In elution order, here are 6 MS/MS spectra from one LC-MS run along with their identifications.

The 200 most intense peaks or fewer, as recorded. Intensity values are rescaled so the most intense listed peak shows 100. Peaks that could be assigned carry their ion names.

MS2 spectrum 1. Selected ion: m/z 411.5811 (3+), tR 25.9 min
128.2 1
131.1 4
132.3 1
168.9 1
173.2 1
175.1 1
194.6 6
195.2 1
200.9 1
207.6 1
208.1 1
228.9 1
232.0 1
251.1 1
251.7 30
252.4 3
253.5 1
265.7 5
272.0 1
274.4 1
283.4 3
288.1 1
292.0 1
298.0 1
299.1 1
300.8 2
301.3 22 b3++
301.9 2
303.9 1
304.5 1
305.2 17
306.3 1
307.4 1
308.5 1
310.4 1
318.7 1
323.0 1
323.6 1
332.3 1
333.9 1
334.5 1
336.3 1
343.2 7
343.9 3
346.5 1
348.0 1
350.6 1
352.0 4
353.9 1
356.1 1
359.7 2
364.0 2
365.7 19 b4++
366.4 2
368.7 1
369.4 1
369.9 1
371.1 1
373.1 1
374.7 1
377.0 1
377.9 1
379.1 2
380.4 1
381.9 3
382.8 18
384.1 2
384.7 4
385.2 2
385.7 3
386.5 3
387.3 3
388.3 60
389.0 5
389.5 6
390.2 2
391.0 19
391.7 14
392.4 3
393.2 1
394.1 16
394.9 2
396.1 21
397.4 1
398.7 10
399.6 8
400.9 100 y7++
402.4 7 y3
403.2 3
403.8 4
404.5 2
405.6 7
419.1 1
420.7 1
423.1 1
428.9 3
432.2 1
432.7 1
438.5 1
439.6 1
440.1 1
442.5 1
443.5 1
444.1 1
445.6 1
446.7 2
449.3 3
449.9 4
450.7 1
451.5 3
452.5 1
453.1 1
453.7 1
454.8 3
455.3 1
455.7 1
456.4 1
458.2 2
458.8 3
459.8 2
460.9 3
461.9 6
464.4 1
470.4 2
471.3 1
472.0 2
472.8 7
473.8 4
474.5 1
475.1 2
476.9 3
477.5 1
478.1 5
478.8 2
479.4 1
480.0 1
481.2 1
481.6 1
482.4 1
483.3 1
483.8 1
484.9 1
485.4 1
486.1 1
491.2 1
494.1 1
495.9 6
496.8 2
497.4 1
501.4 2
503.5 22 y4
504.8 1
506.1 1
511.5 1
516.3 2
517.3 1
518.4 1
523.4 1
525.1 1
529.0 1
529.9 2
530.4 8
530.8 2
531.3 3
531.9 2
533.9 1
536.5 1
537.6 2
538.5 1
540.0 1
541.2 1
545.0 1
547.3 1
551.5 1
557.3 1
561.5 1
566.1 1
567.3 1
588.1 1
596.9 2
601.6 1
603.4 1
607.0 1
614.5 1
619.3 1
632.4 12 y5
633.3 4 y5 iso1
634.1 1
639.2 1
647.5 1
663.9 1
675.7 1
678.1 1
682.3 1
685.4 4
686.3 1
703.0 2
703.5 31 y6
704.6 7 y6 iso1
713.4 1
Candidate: K(+304.21)PAETNLR
Match probability: 0.90
Modified residues: a TMTpro tag on K1
Formula: C47[13C]7H94N14[15N]2O16
Precursor error: +0.4 ppm
Observed mass: 1231.721 Da
Residues whose order the peaks leave open: N6-R8

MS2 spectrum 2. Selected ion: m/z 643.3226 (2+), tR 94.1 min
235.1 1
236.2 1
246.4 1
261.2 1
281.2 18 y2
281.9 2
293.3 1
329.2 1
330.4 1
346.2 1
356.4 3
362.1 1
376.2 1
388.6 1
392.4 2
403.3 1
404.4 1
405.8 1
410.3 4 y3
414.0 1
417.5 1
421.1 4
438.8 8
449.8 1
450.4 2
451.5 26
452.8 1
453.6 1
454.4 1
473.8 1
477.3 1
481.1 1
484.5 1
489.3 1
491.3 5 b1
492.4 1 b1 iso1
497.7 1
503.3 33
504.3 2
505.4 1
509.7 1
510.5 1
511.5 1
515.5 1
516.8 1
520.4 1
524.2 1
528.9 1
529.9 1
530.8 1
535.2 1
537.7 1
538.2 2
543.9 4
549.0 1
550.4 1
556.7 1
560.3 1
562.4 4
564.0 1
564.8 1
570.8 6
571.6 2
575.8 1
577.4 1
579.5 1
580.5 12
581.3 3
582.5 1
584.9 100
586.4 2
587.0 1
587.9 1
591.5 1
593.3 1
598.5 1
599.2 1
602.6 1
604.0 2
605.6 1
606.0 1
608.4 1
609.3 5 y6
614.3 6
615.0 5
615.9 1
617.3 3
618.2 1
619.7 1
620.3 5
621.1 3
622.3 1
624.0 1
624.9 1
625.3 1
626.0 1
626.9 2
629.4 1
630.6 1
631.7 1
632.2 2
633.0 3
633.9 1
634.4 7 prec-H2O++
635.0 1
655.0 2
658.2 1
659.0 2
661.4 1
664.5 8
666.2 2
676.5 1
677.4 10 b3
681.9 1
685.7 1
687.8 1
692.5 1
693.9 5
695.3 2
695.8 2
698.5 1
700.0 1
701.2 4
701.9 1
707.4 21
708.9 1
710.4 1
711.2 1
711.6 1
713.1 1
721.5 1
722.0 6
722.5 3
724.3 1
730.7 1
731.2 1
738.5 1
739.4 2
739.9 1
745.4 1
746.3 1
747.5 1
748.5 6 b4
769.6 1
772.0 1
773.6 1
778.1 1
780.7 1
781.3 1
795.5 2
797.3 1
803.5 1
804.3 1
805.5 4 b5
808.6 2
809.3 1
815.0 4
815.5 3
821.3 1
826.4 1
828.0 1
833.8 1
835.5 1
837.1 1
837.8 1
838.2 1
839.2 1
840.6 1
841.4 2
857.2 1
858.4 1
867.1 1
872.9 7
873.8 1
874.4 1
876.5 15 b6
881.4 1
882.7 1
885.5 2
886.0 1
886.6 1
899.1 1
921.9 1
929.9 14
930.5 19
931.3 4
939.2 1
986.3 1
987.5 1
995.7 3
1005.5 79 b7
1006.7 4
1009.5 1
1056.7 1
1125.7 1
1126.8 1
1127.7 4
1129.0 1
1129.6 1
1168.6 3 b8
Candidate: (+304.21)-WGEAGAEYV
Match probability: 0.99
Modified residues: a TMTpro tag on the N-terminus
Formula: C53[13C]7H85N11[15N]2O18
Precursor error: -0.4 ppm
Observed mass: 1284.631 Da
Peptide ends: one end was not made by the enzyme
Residues whose order the peaks leave open: G2-E3

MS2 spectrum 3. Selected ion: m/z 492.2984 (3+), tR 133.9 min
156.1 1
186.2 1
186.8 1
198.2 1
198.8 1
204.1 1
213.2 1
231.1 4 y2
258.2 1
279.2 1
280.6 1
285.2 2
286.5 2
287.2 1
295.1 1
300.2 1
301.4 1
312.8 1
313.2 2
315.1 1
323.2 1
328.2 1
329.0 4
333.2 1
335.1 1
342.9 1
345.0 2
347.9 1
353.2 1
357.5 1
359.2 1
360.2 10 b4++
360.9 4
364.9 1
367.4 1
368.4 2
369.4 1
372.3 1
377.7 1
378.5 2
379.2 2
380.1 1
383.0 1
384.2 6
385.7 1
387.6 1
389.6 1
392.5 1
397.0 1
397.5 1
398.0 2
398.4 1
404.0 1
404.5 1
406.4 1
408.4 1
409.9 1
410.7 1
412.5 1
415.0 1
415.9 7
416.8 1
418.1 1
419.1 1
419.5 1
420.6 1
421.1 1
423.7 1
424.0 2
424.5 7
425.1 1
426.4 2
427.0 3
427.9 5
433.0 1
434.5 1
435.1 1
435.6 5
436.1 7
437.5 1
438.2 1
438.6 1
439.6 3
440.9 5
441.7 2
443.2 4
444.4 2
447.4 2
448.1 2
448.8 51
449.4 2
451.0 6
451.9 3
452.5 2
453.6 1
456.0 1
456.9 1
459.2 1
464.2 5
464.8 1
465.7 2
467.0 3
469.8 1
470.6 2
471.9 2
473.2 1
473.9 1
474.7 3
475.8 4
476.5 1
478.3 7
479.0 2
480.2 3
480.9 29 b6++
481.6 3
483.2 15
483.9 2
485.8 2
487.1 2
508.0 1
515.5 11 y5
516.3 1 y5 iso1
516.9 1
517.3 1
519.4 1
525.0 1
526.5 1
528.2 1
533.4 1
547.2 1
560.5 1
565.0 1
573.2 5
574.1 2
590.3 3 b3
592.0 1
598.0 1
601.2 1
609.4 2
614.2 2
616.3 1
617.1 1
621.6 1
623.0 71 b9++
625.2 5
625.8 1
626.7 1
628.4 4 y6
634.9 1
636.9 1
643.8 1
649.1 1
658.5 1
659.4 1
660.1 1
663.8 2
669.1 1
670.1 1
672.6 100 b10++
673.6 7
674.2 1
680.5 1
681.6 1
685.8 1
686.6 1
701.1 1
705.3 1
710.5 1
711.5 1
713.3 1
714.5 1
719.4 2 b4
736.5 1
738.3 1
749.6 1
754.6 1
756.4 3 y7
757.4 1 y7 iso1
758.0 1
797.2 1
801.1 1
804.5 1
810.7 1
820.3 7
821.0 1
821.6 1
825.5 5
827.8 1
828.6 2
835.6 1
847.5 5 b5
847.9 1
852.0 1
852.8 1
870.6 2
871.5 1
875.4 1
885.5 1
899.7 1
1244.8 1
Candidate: (+304.21)-VSVEQIANVVL
Match probability: 0.90
Modified residues: a TMTpro tag on the N-terminus
Formula: C60[13C]7H116N14[15N]2O20
Precursor error: +0.4 ppm
Observed mass: 1473.873 Da
Peptide ends: one end was not made by the enzyme
Residues whose order the peaks leave open: V1-V3, A7-V9

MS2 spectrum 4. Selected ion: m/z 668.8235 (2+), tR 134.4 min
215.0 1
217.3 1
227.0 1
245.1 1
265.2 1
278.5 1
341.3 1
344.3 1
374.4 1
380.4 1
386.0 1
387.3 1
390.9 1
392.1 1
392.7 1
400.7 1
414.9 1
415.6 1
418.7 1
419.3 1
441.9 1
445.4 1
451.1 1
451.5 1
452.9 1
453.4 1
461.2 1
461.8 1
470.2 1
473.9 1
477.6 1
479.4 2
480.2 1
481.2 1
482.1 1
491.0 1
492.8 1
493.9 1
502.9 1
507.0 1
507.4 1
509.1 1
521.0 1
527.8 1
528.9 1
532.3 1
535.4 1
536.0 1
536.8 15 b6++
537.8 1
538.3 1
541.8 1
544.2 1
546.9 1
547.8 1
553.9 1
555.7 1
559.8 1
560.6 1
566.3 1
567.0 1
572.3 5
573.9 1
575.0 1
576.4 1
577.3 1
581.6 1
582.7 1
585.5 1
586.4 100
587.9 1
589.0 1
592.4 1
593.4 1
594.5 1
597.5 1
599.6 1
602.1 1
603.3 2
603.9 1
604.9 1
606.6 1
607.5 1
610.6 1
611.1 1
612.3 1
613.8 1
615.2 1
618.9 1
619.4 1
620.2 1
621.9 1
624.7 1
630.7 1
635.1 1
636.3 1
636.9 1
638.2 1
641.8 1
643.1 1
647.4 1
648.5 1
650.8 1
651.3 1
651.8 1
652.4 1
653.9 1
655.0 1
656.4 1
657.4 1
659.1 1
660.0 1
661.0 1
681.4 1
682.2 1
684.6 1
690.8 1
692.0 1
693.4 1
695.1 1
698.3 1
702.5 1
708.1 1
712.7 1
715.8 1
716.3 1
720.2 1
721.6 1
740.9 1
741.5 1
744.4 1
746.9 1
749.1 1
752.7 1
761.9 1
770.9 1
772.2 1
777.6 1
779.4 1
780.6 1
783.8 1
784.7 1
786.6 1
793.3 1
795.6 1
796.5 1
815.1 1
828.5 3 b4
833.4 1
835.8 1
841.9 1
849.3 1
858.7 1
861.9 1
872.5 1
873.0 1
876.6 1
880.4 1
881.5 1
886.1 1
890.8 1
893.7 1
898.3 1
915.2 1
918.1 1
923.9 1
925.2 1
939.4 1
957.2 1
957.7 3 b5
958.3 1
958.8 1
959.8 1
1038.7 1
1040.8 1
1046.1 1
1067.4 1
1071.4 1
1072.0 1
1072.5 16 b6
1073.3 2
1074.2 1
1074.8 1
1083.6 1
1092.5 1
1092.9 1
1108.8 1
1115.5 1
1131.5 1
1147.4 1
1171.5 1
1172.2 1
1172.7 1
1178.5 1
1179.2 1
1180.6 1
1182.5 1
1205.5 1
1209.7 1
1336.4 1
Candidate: (+304.21)-NFDFEDVF
Match probability: 0.90
Modified residues: a TMTpro tag on the N-terminus
Formula: C57[13C]7H86N10[15N]2O19
Precursor error: +1.3 ppm
Observed mass: 1335.632 Da
Peptide ends: one end was not made by the enzyme
Residues whose order the peaks leave open: N1-F4, V7-F8

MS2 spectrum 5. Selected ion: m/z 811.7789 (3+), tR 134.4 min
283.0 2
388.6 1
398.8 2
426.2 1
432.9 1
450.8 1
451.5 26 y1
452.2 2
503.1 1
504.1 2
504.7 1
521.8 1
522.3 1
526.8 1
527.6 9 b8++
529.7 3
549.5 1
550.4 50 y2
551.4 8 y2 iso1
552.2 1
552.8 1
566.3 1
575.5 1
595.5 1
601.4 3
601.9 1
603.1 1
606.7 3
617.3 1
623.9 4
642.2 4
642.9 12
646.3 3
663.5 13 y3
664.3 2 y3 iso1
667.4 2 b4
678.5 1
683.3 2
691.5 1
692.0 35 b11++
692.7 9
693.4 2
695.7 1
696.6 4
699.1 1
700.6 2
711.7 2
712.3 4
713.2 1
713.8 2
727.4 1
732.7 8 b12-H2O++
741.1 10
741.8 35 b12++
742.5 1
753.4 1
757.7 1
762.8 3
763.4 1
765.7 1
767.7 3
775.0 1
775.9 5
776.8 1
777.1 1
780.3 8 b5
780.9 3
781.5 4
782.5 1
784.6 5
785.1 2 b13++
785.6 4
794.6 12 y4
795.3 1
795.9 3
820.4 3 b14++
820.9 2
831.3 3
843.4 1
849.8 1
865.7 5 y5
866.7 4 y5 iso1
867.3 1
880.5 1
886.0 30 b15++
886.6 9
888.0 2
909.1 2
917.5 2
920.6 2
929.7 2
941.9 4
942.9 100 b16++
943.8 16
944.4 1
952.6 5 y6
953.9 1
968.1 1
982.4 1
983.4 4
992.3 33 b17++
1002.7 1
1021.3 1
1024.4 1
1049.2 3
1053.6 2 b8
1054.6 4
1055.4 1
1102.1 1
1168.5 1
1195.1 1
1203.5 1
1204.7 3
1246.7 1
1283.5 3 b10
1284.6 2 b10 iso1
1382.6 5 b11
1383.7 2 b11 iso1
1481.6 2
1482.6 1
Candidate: (+304.21)-GGTFISDADDVVSAMIVK(+304.21)
Match probability: 0.99
Modified residues: a TMTpro tag on the N-terminus and a TMTpro tag on K18
Formula: C95[13C]14H179N21[15N]4O34S
Precursor error: +1.3 ppm
Observed mass: 2432.315 Da
Peptide ends: one end was not made by the enzyme
Residues whose order the peaks leave open: G1-F4, S6-A8

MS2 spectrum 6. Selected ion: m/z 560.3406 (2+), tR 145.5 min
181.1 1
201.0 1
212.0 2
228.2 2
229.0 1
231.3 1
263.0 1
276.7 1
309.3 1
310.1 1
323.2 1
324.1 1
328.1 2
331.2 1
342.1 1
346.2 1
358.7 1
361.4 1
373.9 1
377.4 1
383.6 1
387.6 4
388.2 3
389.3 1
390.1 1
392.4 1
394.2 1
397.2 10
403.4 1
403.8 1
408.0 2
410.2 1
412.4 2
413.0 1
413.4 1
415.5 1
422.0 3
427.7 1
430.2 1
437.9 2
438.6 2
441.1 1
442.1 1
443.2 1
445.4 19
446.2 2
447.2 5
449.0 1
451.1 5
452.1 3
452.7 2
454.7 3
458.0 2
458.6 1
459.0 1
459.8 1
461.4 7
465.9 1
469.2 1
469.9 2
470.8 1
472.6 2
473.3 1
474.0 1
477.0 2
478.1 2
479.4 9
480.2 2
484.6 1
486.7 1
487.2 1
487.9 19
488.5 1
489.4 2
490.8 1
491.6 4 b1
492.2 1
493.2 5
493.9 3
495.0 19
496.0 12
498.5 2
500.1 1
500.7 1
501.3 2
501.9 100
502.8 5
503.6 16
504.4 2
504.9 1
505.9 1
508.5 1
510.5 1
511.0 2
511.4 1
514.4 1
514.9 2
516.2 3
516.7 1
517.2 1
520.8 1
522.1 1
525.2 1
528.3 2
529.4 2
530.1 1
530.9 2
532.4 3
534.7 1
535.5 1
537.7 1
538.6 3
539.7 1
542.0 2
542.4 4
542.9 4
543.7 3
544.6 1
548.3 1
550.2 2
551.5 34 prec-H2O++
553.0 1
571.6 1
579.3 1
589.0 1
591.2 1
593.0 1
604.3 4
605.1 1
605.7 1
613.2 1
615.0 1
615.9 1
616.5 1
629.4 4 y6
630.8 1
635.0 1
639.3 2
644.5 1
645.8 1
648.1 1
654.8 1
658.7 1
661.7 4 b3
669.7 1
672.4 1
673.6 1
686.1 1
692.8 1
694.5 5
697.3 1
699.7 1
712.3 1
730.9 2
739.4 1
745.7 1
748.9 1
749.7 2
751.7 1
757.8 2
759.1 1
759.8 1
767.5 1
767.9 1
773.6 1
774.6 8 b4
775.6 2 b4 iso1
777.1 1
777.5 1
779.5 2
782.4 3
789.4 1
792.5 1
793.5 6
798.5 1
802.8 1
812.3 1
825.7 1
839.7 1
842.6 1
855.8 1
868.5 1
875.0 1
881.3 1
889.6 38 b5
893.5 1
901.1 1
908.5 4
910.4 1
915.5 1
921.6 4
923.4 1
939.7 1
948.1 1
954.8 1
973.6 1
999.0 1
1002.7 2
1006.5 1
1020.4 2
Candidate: (+304.21)-WIGLDLV
Match probability: 0.95
Modified residues: a TMTpro tag on the N-terminus
Formula: C48[13C]7H87N9[15N]2O13
Precursor error: +0.5 ppm
Observed mass: 1118.667 Da
Peptide ends: one end was not made by the enzyme
Residues whose order the peaks leave open: I2-G3, L6-V7

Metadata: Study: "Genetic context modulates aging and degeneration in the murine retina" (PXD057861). Species of origin: Mus musculus. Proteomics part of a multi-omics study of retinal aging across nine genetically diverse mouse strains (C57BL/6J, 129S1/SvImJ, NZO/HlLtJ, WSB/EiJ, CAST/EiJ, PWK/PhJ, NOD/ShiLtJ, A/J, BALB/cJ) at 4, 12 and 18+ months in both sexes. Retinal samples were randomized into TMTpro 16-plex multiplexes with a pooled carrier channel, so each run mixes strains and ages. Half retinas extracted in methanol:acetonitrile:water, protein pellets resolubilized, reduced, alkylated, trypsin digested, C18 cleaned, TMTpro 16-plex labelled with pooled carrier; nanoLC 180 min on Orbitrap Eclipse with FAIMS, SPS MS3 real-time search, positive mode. Experimental condition: material: retina; mixed conditions: nine mouse strains at 4, 12 and 18 months, both sexes, plus pooled carrier channel. The peptides come from proteins digested with trypsin. Setup: Orbitrap Eclipse, CID. The fragment scans are low resolution (about ±0.5 m/z).